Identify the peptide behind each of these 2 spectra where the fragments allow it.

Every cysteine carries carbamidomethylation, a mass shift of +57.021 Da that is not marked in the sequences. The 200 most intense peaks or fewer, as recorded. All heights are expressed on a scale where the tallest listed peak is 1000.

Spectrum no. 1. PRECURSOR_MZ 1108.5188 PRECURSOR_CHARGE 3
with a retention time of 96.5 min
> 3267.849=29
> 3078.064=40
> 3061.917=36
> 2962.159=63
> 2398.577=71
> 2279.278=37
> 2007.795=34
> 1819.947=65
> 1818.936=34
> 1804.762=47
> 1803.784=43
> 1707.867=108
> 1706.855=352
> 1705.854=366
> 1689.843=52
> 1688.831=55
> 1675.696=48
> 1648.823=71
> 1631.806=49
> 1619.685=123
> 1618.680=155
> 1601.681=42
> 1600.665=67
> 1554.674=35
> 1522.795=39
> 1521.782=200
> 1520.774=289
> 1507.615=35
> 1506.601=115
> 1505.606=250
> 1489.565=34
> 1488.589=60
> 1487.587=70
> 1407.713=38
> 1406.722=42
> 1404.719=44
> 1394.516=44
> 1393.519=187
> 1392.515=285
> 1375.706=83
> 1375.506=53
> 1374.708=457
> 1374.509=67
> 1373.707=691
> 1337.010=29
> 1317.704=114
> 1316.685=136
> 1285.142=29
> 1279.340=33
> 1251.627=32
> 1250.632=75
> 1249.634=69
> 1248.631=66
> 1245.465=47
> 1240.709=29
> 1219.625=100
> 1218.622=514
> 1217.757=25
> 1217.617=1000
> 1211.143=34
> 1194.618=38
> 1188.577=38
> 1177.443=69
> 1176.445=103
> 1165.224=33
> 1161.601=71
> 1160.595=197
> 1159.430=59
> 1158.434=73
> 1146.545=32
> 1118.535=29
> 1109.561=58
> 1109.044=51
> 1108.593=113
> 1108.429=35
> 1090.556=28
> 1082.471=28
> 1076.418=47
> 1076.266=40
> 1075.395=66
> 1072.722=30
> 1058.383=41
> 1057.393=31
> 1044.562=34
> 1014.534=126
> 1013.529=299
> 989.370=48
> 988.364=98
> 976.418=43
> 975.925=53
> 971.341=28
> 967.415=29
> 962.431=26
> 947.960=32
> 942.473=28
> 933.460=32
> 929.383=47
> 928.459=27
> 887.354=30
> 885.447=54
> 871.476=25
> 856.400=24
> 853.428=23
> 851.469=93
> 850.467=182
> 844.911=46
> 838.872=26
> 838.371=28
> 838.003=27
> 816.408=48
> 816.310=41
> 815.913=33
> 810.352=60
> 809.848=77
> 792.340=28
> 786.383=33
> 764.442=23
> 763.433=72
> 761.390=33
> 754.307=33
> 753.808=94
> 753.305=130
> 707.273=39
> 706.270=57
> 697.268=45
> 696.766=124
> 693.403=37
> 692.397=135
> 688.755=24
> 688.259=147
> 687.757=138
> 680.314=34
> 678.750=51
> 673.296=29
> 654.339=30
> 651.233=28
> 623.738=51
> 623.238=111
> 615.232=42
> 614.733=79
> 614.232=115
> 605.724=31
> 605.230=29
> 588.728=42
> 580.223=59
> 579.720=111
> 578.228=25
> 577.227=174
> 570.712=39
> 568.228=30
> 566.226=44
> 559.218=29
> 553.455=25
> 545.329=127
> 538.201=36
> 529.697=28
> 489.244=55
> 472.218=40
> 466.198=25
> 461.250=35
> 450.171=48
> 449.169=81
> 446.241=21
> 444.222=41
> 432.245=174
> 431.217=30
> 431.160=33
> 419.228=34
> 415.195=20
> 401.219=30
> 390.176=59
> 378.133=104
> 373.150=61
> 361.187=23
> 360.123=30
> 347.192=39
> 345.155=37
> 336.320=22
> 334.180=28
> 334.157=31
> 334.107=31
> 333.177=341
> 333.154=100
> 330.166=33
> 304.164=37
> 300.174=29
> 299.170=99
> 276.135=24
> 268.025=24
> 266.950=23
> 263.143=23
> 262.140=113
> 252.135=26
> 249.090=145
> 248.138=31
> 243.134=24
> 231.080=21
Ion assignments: 262.140 y2; 333.177 y3; 432.245 y4; 545.329 y5; 692.397 y6; 763.433 y7; 850.467 y8; 1013.529 y9; 1160.595 y10; 1217.617 y11; 1316.685 y12; 1373.707 y13; 1520.774 y14; 1648.823 y15; 1705.854 y16; 853.428 y16++; 1818.936 y17; 249.090 b2; 378.133 b3; 449.169 b4; 577.227 b5; 706.270 b6; 988.364 b9; 1075.395 b10; 1176.445 b11; 1392.515 b13; 1505.606 b14; 1618.680 b15; 1675.696 b16; 1631.806 y15-NH3; 815.913 y15-H2O++; 816.408 y15-NH3++; 1688.831 y16-NH3; 844.911 y16-NH3++; 231.080 b2-H2O; 360.123 b3-H2O; 431.160 b4-H2O; 559.218 b5-H2O; 688.259 b6-H2O; 971.341 b9-NH3; 1057.393 b10-H2O; 1158.434 b11-H2O; 1245.465 b12-H2O; 1374.509 b13-H2O; 1487.587 b14-H2O; 1600.665 b15-H2O; 243.134 EL internal; 248.138 QF-CO internal; 276.135 QF internal; 299.170 IGQ internal; 304.164 FGV internal; 330.166 SEL internal; 333.154 GQF internal; 361.187 FGVG internal; 390.176 GQFG internal; 419.228 SAFL internal; 446.241 IGQF internal; 263.143 y2 isotope; 300.174 IGQ internal isotope; 334.157 GQF internal isotope; 334.180 y3 isotope; 450.171 b4 isotope; 578.228 b5 isotope; 693.403 y6 isotope; 707.273 b6 isotope; 764.442 y7 isotope; 851.469 y8 isotope; 989.370 b9 isotope; 1014.534 y9 isotope; 1159.430 b11-H2O isotope; 1161.601 y10 isotope; 1177.443 b11 isotope; 1218.622 y11 isotope; 1219.625 y11 2nd isotope; 1374.708 y13 isotope; 1375.506 b13-H2O isotope; 1375.706 y13 2nd isotope; 1393.519 b13 isotope; 1394.516 b13 2nd isotope; 1488.589 b14-H2O isotope; 1506.601 b14 isotope; 1507.615 b14 2nd isotope; 1521.782 y14 isotope; 1522.795 y14 2nd isotope; 1601.681 b15-H2O isotope; 1619.685 b15 isotope; 1689.843 y16-NH3 isotope; 1706.855 y16 isotope; 1707.867 y16 2nd isotope; 1819.947 y17 isotope
Likeliest peptide: M(+15.99)TEAQED(-18.01)GQSTSELIGQFGVGFYSAFLVADK
How sure: tentative
Alternative assignments: M(+15.99)TEAQE(-18.01)DGQSTSELIGQFGVGFYSAFLVADK, doubtful; M(+15.99)TEAQEDGQS(-18.01)TSELIGQFGVGFYSAFLVADK, doubtful

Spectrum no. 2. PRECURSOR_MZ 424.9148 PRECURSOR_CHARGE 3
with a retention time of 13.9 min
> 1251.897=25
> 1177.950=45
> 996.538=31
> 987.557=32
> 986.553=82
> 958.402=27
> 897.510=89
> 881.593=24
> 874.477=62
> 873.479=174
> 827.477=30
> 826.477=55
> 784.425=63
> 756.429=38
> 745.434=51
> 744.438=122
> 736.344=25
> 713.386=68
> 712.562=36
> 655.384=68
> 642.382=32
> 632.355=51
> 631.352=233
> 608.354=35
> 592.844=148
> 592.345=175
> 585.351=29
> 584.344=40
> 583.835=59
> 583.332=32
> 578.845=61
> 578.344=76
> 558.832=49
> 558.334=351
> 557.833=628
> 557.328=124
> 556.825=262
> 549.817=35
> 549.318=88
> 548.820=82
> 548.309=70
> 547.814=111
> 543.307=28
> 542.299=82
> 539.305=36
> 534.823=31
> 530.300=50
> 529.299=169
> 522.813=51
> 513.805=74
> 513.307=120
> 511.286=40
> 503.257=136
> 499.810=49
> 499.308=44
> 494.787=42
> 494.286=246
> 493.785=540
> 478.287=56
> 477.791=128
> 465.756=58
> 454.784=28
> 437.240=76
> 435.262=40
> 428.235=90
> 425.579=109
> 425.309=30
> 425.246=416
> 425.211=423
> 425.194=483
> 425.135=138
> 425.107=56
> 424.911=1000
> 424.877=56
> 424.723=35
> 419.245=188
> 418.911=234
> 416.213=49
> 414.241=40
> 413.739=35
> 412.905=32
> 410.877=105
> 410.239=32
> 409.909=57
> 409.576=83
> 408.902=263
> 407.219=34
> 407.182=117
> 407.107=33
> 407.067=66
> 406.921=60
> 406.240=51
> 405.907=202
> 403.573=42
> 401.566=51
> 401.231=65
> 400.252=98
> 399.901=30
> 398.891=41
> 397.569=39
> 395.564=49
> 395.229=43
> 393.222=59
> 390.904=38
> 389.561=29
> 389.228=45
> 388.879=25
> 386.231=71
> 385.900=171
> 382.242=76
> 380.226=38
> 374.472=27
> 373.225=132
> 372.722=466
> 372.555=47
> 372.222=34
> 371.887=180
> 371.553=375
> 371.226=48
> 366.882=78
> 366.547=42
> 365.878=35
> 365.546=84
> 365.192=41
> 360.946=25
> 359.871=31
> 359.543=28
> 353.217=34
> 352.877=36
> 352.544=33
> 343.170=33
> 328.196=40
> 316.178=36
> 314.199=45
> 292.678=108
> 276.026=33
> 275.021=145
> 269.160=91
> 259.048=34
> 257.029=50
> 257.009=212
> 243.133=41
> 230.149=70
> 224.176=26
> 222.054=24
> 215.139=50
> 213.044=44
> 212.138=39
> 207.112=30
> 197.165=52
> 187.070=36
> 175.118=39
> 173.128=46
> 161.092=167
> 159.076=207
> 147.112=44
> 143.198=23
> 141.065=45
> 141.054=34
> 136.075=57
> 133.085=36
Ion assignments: 175.118 y1; 631.352 y5; 316.178 y5++; 744.438 y6; 372.722 y6++; 873.479 y7; 437.240 y7++; 986.553 y8; 493.785 y8++; 529.299 y9++; 215.139 b2; 499.308 y4-H2O; 428.235 y7-H2O++; 418.911 parent-NH3+++; 373.225 y6++ isotope; 419.245 parent-NH3+++ isotope; 494.286 y8++ isotope; 494.787 y8++ 2nd isotope; 632.355 y5 isotope; 874.477 y7 isotope; 987.557 y8 isotope
Likeliest peptide: LTALEINQITR isolated at M+1
How sure: fairly confident

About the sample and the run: The sample is from Homo sapiens. Conditions of this sample: strain: LP-1; material: cell line MHC class I immunopeptides; extract: 5% acetonitrile C18 elution. The digest was prepared with trypsin. Mass spectrometer: Q Exactive. Fragmentation method: HCD.